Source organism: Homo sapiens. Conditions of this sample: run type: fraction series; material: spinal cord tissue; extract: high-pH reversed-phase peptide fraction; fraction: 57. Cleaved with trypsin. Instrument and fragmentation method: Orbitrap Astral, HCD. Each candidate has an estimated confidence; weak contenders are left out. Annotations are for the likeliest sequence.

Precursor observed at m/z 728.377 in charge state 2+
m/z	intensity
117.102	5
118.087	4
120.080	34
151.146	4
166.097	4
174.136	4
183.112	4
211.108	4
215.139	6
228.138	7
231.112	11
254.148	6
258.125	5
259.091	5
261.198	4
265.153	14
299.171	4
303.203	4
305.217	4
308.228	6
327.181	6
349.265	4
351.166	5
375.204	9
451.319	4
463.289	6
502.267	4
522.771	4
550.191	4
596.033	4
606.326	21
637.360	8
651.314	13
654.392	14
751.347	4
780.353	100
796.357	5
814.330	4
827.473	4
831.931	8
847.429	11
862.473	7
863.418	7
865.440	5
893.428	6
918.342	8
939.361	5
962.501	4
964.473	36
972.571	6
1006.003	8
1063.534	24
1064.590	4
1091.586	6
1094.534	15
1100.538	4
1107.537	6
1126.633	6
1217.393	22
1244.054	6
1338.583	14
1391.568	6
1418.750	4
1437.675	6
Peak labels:
m/z 118.087: y1 +V
m/z 265.153: y2 +F
m/z 651.314: b3 +[TMTpro]-C[Carbamidomethyl]GE
m/z 780.353: b4 +E
m/z 893.428: b5 +I
m/z 964.473: b6 +A
m/z 1063.534: b7 +V
m/z 375.204: y3-H2O
m/z 865.440: a5
m/z 299.171: internal-AVQ
m/z 120.080: immonium F
m/z 305.217: whole tag
Ranked matches:
1. [TMTpro]-C[Carbamidomethyl]GEEIAVQFV [secure, 99%]
Elemental formula: C58[13C]7H103N13[15N]2O20S | Theoretical neutral mass: 1454.7400 Da | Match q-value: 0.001 | Protein match: D-3-phosphoglycerate dehydrogenase (PHGDH, O43175) | Protein positions: 295-304 | Peptide ends: one end was not made by the enzyme | Residues whose order the peaks leave open: C1-E3